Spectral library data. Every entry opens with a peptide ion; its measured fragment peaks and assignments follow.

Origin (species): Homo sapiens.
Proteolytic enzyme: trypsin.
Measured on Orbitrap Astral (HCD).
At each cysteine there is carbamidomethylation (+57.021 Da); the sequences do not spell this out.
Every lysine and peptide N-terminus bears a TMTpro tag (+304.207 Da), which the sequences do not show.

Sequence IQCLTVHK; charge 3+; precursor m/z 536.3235
(110.071 76) "imm. H"
(195.654 13)
(230.168 25)
(233.181 15)
(250.623 8)
(258.148 8)
(271.689 7)
(273.680 26)
(282.194 8)
(294.692 72) "y2++"
(305.213 16) "whole tag"
(308.191 13)
(341.194 7)
(345.183 9)
(353.697 18)
(357.160 12)
(388.289 19)
(390.303 26) "a1"
(394.750 7) "y4++"
(418.300 83) "b1"
(432.257 14)
(438.750 11)
(443.244 11)
(450.319 15)
(451.319 90) "y1"
(451.755 8)
(452.329 11)
(452.579 8)
(460.762 14)
(461.302 8)
(521.309 17)
(527.309 9)
(530.982 8)
(546.358 94) "b2"
(570.364 12) "y2-H2O"
(586.822 7) "y7-NH3++"
(587.393 11)
(587.664 13)
(588.380 100) "y2"
(608.041 16)
(614.381 10)
(615.377 14)
(678.388 21) "a3"
(686.926 12)
(687.451 29) "y3"
(689.919 11)
(704.146 11)
(706.386 55) "b3"
(717.403 9)
(723.416 27)
(723.909 12)
(725.416 14)
(726.424 22)
(788.490 30) "y4"
(819.468 28) "b4"
(901.502 13)
(902.515 43) "b5-H2O"
(920.521 52) "b5"
(1001.568 18) "b6-H2O"
(1061.600 14) "y6"
(1073.922 12)
(1171.647 11) "y7-H2O"
(1279.714 10)
(1296.646 8)
Posterior probability: 99%

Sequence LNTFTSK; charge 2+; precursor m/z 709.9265
(110.071 23)
(230.169 81)
(233.180 32)
(305.214 100) "whole tag"
(322.185 23)
(323.223 37)
(359.716 14)
(388.287 19)
(390.307 20) "a1"
(418.296 99) "b1"
(442.235 16)
(451.322 74) "y1"
(455.761 23)
(460.250 14)
(464.211 14) "int. NTFT"
(474.759 15)
(487.318 16)
(522.969 18)
(532.340 51) "b2"
(534.356 20)
(535.958 30)
(538.356 36) "y2"
(550.330 21)
(578.333 29)
(605.395 25) "a3"
(615.388 16) "b3-H2O"
(622.348 16)
(633.389 14) "b3"
(639.401 68) "y3"
(647.445 23)
(656.413 23)
(687.426 24)
(695.914 18)
(729.738 28)
(744.491 33)
(752.459 30) "a4"
(780.455 62) "b4"
(786.471 51) "y4"
(841.554 39)
(845.465 14)
(863.500 16) "b5-H2O"
(881.508 60) "b5"
(887.514 46) "y5"
(893.456 15)
(906.490 14)
(931.769 26)
(968.532 25) "b6"
(974.374 16)
(1001.555 50) "y6"
(1032.568 24)
(1245.707 15)
(1246.730 15)
(1248.001 17)
(1253.148 16)
(1256.723 19)
(1257.715 36)
(1258.700 51)
(1259.724 21)
(1260.742 21)
(1261.730 35)
(1262.738 39)
(1263.730 51)
(1279.111 22)
(1535.762 15)
Posterior probability: 99%

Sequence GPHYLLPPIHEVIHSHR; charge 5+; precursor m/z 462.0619
(110.071 100) "imm. H"
(136.076 19) "imm. Y"
(175.119 29) "y1"
(183.148 7)
(200.108 4) "y3++"
(249.159 9) "int. YL-CO"
(251.125 4)
(267.108 12) "int. HE"
(268.639 7) "y4++"
(277.154 6) "int. YL"
(284.678 11)
(298.677 41) "b3++"
(305.213 10) "whole tag"
(308.197 7) "int. LPP"
(312.177 8) "y2"
(322.242 4)
(323.225 4)
(348.164 5) "int. HEV-H2O"
(362.236 24) "b1"
(366.177 8) "int. HEV"
(366.210 6)
(380.207 61) "b4++"
(388.286 4)
(399.209 17) "y3"
(402.886 6)
(419.295 17)
(420.242 20)
(422.755 7)
(430.229 4) "y7-H2O++"
(435.225 4)
(436.750 64) "b5++"
(439.228 14) "y7++"
(445.269 7)
(451.318 7)
(458.457 5) "prec-H2O^5"
(459.290 9) "b2"
(468.278 5)
(476.271 5)
(479.261 6) "int. IHEV"
(479.294 5)
(482.814 23)
(490.322 6)
(493.290 53) "b6++"
(498.759 4) "y8-H2O++"
(507.765 17) "y8++"
(508.265 17) "y8++ isotope"
(534.887 8)
(536.269 17) "y4"
(555.844 5)
(574.297 6) "int. PPIHE"
(576.323 5)
(589.345 5)
(596.351 12) "b3"
(611.866 8)
(612.365 10)
(612.831 12) "y10++"
(614.371 9)
(649.352 12) "y5"
(661.357 22) "y11++"
(748.422 16) "y6"
(759.415 8) "b4"
(872.500 4) "b5"
(877.464 14) "y7"
(985.574 7) "b6"
Posterior probability: 99%

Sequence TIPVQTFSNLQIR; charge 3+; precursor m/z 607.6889
(110.071 36)
(112.087 5) "imm. R-NH3"
(115.086 6)
(120.080 28) "imm. F"
(136.076 6)
(158.094 5) "y1-NH3"
(169.133 14)
(175.119 15) "y1"
(186.088 4)
(197.127 8)
(207.124 6)
(212.103 6)
(221.129 7)
(235.119 8)
(288.201 5) "y2"
(293.697 6)
(308.701 16)
(325.185 7) "int. PVQ"
(348.228 23)
(362.226 68)
(376.249 19)
(383.728 5)
(397.745 43)
(406.263 30) "b1"
(416.261 28) "y3"
(429.239 8)
(440.289 7)
(447.286 5)
(451.320 6)
(454.285 6)
(472.789 6)
(475.317 9)
(489.334 78)
(491.351 6) "a2"
(501.333 9) "b2-H2O"
(511.278 5)
(519.345 100) "b2"
(531.289 10)
(586.385 15)
(593.704 6)
(597.360 5)
(602.033 10)
(644.371 25)
(687.472 6) "a4"
(696.838 14)
(715.471 24) "b4"
(720.404 5)
(730.419 32) "y6"
(758.452 8)
(784.428 7)
(804.977 33)
(849.508 6)
(871.537 15)
(877.488 16) "y7"
(897.521 12)
(914.534 5)
(978.532 18) "y8"
(984.621 7)
(1055.653 10)
(1081.638 5)
(1082.649 6)
(1088.589 6) "y9-H2O"
(1089.560 6) "y9-NH3"
(1106.595 11) "y9"
Posterior probability: 99%

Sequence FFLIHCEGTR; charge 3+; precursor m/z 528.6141
(110.070 75) "imm. H"
(120.080 47) "imm. F"
(136.078 19)
(138.067 9)
(237.159 12)
(240.097 8)
(252.660 16)
(264.133 16)
(270.147 11)
(283.156 9)
(298.106 9)
(335.202 8)
(347.100 26) "int. CEG"
(374.123 9)
(380.162 44) "y6++"
(395.156 25)
(408.720 12)
(425.239 16)
(443.228 9)
(452.285 64) "b1"
(461.310 10)
(471.308 14)
(518.310 11)
(534.316 10)
(534.360 9)
(542.261 11)
(548.977 32)
(555.628 24)
(585.212 22)
(590.299 10)
(594.840 20)
(599.351 100) "b2"
(604.373 12)
(622.258 67) "y5"
(630.417 9)
(648.884 18)
(649.373 21)
(651.409 17)
(657.592 32)
(657.707 19)
(657.755 53)
(663.907 19)
(671.922 32)
(676.404 37)
(676.955 82)
(677.076 14)
(679.899 19)
(684.437 26) "a3"
(688.440 16)
(706.356 26)
(711.845 29)
(712.441 89) "b3"
(750.451 20)
(759.332 39) "y6"
(810.995 9)
(820.515 11)
(830.401 8)
(872.405 10) "y7"
(875.450 12)
(943.195 27)
(1132.552 13) "y9"
(1238.624 10)
(1251.689 8)
(1404.722 9)
Posterior probability: 95%